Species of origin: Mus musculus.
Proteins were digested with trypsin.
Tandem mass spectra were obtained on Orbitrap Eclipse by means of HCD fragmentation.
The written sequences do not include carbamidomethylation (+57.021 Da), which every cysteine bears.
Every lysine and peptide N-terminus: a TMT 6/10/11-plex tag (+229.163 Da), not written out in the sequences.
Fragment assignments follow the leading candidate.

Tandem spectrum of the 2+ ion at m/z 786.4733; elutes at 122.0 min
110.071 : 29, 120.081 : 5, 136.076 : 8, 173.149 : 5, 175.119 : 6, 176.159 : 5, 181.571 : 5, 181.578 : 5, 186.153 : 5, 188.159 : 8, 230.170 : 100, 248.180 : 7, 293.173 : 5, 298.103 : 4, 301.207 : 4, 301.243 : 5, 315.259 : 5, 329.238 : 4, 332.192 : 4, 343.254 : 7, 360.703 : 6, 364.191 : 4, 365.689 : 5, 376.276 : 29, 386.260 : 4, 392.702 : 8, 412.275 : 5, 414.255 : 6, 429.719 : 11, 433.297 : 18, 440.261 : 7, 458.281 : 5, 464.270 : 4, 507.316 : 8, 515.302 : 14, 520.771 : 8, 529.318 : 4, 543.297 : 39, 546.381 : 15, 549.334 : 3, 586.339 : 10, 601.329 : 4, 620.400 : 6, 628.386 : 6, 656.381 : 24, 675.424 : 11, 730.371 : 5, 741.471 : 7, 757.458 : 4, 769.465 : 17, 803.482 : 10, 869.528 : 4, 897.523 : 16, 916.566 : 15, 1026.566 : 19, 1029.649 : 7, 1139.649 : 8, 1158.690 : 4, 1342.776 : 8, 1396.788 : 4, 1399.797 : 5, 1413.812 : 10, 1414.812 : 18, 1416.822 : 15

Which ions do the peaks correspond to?
y1 (376.276), y2 (433.297), y3 (546.381), y4 (675.424), y5 (803.482), y6 (916.566), y7 (1029.649), y8 (1158.690), b2 (414.255), b3 (543.297), b4 (656.381), b5 (769.465), b6 (897.523), b7 (1026.566), b8 (1139.649), a2 (386.260), a3 (515.302), a4 (628.386), a5 (741.471), a6 (869.528), cleaved tag (230.170)

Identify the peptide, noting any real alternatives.
PSEILQELGK, 99%

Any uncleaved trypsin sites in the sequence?
None were missed.

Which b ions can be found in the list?
b2, b3, b4, b5, b6, b7 and b8.

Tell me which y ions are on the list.
y1, y2, y3, y4, y5, y6, y7 and y8.

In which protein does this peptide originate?
Glutaminase kidney isoform, mitochondrial (Gls, D3Z7P3), residues 76 to 85.